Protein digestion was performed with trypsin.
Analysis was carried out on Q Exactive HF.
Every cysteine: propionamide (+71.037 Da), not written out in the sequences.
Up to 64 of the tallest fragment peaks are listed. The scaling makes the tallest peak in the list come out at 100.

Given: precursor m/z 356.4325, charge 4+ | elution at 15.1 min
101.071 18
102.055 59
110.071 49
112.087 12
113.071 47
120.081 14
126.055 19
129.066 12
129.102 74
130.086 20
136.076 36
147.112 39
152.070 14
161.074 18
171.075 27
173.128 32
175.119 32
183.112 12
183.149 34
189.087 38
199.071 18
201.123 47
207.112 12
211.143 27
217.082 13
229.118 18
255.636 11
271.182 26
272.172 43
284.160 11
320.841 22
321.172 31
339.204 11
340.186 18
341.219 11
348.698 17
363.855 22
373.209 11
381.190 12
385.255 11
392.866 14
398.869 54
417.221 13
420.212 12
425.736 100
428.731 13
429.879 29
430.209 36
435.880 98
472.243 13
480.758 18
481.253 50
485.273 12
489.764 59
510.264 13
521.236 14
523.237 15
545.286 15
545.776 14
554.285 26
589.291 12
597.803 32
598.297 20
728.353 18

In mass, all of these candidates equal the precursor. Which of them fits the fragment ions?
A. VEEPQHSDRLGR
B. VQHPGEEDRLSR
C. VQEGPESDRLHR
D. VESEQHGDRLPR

D

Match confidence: firm, 99%
What each peak is:
101.071 → Q immonium
102.055 → E immonium
110.071 → H immonium
112.087 → R-NH3 immonium
175.119 → y1
201.123 → a2
229.118 → b2
271.182 → y4(2+)
272.172 → y2
284.160 → y7(3+)
385.255 → y3
398.869 → y10(3+)
417.221 → y7-NH3(2+)
425.736 → y7(2+)
480.758 → y8-H2O(2+)
481.253 → y8-NH3(2+)
489.764 → y8(2+)
545.286 → y9-H2O(2+)
545.776 → y9-NH3(2+)
554.285 → y9(2+)
589.291 → y10-NH3(2+)
597.803 → y10(2+)